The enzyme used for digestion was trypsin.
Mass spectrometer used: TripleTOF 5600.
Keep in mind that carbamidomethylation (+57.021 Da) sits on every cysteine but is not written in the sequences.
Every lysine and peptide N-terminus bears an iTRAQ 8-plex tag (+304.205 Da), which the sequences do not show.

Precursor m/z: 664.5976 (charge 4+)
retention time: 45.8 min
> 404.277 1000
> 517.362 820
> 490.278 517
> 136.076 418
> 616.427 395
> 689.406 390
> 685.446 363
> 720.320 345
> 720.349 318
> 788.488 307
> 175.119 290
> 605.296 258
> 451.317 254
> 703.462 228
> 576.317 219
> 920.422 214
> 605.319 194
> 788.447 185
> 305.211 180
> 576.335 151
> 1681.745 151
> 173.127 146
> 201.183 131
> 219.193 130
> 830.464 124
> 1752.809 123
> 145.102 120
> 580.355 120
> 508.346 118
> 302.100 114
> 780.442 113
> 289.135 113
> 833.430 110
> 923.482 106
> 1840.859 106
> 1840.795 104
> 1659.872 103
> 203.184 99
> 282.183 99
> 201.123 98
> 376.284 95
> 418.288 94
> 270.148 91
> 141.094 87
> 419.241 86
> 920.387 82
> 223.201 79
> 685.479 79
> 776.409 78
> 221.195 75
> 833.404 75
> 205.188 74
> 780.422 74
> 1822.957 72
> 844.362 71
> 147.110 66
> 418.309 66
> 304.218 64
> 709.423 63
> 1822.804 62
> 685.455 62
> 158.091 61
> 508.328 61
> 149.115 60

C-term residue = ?
Arginine (R).

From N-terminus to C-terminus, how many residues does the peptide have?
22 residues.

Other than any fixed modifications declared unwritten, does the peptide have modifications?
No modification to report.

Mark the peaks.
175.119,y1 +R
419.241,y3 +LM
490.278,y4 +A
605.319,y5 +D
720.320,y6 +D
833.430,y7 +L
1681.745,y15
1752.809,y16 +A
920.422,y17^2 +S
404.277,b1 +V
517.362,b2 +L
616.427,b3 +V
703.462,b4 +S
1659.872,b14
830.464,b14^2
1822.957,b15 +Y
158.091,y1-17
289.135,y2-17
1822.804,y17-17
685.455,b4-18
376.284,a1
173.127,SL-28 internal
201.123,SL internal
136.076,imm Y
305.211,cleaved tag

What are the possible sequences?
1. VLVSLSAGGRDEGNYLDDALMR [99%]

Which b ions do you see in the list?
b1, b2, b3, b4, b14 and b15.